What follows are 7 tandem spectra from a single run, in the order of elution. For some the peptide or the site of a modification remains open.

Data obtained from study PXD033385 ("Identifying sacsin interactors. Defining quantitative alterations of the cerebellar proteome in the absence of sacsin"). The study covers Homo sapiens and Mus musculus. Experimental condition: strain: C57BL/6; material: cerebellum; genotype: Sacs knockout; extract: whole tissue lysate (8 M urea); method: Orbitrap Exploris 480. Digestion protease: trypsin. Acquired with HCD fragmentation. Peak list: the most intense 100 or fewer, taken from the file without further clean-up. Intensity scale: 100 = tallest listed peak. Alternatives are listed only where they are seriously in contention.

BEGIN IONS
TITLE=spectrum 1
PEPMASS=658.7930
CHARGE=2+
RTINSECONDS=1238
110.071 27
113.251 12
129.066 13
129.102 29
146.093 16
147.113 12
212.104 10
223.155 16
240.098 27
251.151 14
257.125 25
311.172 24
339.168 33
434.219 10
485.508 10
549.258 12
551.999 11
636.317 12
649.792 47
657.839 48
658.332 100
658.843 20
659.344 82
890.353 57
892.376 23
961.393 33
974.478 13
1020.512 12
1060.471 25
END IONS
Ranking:
1. QQVAPM(+15.99)D(-18.01)DETGK	medium, 65%
2. QQVAPM(+15.99)DD(-18.01)ETGK	very low, 10%
3. QQVAP(+15.99)MD(-18.01)DETGK	very low, 10%
Fragment annotation, assuming the first:
y1-H2O	129.102
y1	147.113
b2-NH3	240.098
b2	257.125
b3-NH3	339.168
y4	434.219
y5	549.258
prec-H2O 2+	649.792
y8	890.353
y9	961.393
y10	1060.471

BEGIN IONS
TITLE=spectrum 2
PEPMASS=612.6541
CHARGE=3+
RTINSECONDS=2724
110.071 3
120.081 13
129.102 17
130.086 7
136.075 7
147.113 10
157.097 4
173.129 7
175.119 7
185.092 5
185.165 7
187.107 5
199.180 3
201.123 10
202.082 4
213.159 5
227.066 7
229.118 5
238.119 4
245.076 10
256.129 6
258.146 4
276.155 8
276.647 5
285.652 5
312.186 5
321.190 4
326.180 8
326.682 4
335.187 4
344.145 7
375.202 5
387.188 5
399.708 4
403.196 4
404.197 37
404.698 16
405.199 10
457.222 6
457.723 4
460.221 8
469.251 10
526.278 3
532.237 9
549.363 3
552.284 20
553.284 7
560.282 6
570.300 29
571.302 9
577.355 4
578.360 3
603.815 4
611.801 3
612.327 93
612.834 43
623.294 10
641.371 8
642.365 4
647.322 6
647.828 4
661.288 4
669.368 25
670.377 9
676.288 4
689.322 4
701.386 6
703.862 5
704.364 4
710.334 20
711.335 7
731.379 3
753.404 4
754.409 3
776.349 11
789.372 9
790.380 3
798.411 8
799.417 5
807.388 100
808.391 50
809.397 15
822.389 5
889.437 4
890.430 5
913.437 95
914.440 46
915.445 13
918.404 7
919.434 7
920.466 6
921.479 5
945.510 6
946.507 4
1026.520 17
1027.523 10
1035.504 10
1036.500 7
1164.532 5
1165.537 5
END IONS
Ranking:
1. SNQVLSGNEEDFVRLK with an M+1 precursor	very low, 30%
Fragment annotation:
immonium F	120.081
y1-H2O	129.102
y1-NH3	130.086
y1	147.113
b2	202.082
y10 2+	603.815
y11 2+	647.322
y11 2+ iso1	647.828
y12 2+	703.862
y12 2+ iso1	704.364
y13 2+	753.404

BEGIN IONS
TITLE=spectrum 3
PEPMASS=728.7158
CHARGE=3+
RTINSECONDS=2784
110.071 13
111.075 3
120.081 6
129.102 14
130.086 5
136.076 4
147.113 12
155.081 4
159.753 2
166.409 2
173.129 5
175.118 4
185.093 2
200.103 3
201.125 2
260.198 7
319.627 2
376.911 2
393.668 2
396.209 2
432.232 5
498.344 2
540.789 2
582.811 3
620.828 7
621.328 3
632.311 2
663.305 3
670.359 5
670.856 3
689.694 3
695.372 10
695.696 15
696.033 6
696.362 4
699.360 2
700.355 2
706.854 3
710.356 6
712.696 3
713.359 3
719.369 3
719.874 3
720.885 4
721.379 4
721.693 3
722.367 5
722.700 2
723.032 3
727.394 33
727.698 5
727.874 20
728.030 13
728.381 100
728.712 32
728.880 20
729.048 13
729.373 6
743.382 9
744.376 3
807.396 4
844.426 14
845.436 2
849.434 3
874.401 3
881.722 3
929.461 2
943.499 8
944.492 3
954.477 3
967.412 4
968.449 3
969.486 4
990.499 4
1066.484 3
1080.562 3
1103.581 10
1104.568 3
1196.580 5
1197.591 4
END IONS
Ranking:
1. RTFSDLAAQLHVTPGSAQQR with an M+1 precursor	fairly high, 90%
Chemical formula: C93H151N31O30
Intensity explained: 47%
Fragment annotation:
immonium H	110.071
immonium H iso1	111.075
immonium F	120.081
y1	175.118
b7 2+	396.209
y10 2+	540.789
b11 2+	620.828
b11 2+ iso1	621.328
b12 2+	670.359
b12 2+ iso1	670.856
b13 2+	720.885
prec-H2O 3+	722.367
prec-H2O 3+ iso1	722.700
prec-H2O 3+ iso2	723.032
prec 3+	728.381
prec 3+ iso1	728.712
prec 3+ iso2	729.048
y7	743.382
y8	844.426
y8 iso1	845.436
y9	943.499
y18-H2O 2+	954.477
b9	990.499
y10	1080.562
b10	1103.581

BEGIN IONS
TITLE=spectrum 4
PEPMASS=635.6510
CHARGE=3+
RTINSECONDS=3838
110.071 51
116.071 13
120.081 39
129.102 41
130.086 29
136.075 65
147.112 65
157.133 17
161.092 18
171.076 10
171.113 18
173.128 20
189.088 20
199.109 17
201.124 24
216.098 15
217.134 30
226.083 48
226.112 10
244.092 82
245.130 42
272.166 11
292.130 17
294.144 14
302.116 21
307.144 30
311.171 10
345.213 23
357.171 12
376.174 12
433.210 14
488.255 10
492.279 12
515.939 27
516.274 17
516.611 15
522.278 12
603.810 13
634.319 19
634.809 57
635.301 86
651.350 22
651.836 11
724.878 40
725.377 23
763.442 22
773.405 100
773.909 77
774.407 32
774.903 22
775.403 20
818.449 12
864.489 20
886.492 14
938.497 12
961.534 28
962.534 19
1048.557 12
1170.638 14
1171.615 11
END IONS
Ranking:
1. STMLMYQSPTTGLFPTK with an M+2 precursor	high, 99%
Chemical formula: C85H135N19O26S2
Intensity explained: 31%
Protein: Phosphorylase b kinase regulatory subunit beta (Phkb, Q7TSH2)
Protein's organism: Mus musculus
Fragment annotation:
y2-NH3 2+	116.071
immonium F	120.081
y1-H2O	129.102
y1-NH3	130.086
immonium Y	136.075
y1	147.112
a2	161.092
b2-H2O	171.076
b2	189.088
a3	292.130
b3-H2O	302.116
y3	345.213
int. MLM	376.174
b4	433.210
y4	492.279
y7	763.442
y8	864.489
y9	961.534
y9 iso1	962.534
y10	1048.557

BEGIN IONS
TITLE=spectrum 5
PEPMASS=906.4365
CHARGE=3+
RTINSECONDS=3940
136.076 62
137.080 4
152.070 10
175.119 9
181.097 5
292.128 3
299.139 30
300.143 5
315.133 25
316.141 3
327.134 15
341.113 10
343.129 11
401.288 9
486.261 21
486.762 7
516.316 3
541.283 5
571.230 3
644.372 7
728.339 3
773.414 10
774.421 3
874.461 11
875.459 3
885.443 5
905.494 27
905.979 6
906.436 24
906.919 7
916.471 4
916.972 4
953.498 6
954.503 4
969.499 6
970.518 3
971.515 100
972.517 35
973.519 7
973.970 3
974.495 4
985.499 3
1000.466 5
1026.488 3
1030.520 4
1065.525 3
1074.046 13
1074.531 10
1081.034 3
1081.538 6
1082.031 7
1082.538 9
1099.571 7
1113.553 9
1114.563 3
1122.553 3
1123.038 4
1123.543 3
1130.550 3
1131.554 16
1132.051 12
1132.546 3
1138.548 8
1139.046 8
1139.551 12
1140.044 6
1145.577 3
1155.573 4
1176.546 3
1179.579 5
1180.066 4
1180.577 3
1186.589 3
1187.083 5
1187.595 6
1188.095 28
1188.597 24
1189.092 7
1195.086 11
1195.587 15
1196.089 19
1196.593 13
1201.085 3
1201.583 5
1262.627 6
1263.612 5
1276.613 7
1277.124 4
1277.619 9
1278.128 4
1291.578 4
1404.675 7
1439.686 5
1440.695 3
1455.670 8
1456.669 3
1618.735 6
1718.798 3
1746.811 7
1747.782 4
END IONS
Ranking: unassigned

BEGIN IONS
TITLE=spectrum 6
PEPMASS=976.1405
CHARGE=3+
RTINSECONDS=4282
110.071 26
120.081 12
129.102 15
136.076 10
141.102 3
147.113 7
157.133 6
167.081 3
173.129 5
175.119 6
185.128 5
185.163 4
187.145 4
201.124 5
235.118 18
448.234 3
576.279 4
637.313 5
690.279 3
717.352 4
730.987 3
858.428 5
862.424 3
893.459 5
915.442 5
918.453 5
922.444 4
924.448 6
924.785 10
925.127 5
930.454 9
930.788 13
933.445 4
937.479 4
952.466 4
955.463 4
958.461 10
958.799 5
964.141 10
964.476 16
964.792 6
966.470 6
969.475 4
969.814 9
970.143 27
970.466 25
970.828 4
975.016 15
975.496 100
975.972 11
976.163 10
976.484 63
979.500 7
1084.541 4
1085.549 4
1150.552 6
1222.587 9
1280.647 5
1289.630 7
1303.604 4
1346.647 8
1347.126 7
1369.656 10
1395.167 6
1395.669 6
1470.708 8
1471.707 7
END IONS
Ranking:
1. HPNGTQETILLN(+0.98)HTFNETQIEWFR	low, 50%
2. HPN(+0.98)GTQETILLNHTFNETQIEWFR	very low, 30%
3. HPNGTQ(+0.98)ETILLNHTFNETQIEWFR	very low, 5%
Fragment annotation, assuming the first:
immonium H	110.071
immonium F	120.081
y1	175.119
b2	235.118
int. IEWF	576.279
y4	637.313
y14 2+	918.453
y23 3+	930.454
y23 3+ iso1	930.788
y15-NH3 2+	966.470
prec-H2O 3+	970.143
y7	979.500
y9	1222.587
y21-H2O 2+	1280.647
y21 2+	1289.630
y22 2+	1346.647
y10	1369.656
y23 2+	1395.167
y23 2+ iso1	1395.669
y11	1470.708
y11 iso1	1471.707

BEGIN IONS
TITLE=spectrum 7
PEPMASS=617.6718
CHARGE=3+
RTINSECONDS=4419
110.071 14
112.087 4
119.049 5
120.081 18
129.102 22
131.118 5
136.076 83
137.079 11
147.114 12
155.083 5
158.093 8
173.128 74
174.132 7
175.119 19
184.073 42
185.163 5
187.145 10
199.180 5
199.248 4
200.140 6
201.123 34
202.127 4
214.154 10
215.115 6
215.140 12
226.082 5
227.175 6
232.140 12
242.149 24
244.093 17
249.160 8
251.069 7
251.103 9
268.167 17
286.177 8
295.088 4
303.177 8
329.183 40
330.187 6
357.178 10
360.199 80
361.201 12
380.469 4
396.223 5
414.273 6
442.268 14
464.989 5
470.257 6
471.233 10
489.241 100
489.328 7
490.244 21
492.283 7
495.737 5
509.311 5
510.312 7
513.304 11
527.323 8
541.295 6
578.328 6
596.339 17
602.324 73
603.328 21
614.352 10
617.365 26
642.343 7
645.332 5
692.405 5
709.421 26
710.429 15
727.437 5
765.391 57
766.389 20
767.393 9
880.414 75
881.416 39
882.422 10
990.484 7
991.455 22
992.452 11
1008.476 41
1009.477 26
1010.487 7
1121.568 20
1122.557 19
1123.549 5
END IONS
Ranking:
1. SLQIATLLQDYLEGAGR with an M+3 precursor	high, 99%
Chemical formula: C81H134N22O27
Intensity explained: 79%
Protein: Ankyrin repeat and sterile alpha motif domain-containing protein 1B (Anks1b, Q8BIZ1)
Protein's organism: Mus musculus
Fragment annotation:
immonium R-NH3	112.087
immonium Y	136.076
immonium Y iso1	137.079
y1-NH3	158.093
a2	173.128
a2 iso1	174.132
y1	175.119
int. TL-CO	187.145
int. LL-CO	199.180
b2	201.123
b2 iso1	202.127
int. LQ-CO	214.154
y2-NH3	215.115
int. TL	215.140
int. LL	227.175
y2	232.140
int. LQ	242.149
int. QD	244.093
int. IAT-H2O	268.167
int. IAT	286.177
y3	303.177
b3	329.183
b3 iso1	330.187
int. LQD	357.178
y4	360.199
y4 iso1	361.201
a4	414.273
b4	442.268
y5-H2O	471.233
y5	489.241
y5 iso1	490.244
y9-H2O 2+	495.737
b5	513.304
b6-H2O	596.339
y6	602.324
y6 iso1	603.328
b6	614.352
b7-H2O	709.421
b7-H2O iso1	710.429
b7	727.437
y7	765.391
y7 iso1	766.389
y7 iso2	767.393
y8	880.414
y8 iso1	881.416
y8 iso2	882.422
y9-NH3	991.455
y9-NH3 iso1	992.452
y9	1008.476
y9 iso1	1009.477
y9 iso2	1010.487
y10	1121.568